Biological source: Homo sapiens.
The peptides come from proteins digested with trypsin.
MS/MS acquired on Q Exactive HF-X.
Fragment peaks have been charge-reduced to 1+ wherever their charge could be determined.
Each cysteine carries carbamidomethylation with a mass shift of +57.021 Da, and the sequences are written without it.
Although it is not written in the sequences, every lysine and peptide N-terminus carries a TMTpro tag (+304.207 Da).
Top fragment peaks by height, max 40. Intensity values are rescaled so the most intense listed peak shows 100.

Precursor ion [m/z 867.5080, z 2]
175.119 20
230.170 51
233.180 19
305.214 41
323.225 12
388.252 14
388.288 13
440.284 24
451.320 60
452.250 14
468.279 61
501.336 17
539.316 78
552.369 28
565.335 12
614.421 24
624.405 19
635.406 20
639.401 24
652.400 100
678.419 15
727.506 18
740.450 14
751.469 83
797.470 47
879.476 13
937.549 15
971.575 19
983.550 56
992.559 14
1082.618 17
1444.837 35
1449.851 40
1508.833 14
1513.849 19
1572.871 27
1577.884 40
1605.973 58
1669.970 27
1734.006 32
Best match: YALVWGTSTK
Confidence: 99%
Mods: only the fixed ones | Elemental formula: C69[13C]14H130N14[15N]4O21 | Calculated mass: 1733.0009 Da | Explained intensity: 56% | Cleavages seen: 9 of 9 | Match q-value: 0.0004 | Source protein: Developmentally-regulated GTP-binding protein 2 (DRG2, P55039) | Protein's organism: Homo sapiens | Observed mass: 1733.001 Da | Order not shown by the fragments: none
What each peak is:
m/z 305.21: intact tag
m/z 440.28: a1
m/z 451.32: y1
m/z 468.28: b1
m/z 539.32: b2
m/z 552.37: y2
m/z 624.41: a3
m/z 639.40: y3
m/z 652.40: b3
m/z 740.45: y4
m/z 751.47: b4
m/z 797.47: y5
m/z 937.55: b5
m/z 983.55: y6
m/z 1082.62: y7
m/z 1734.01: parent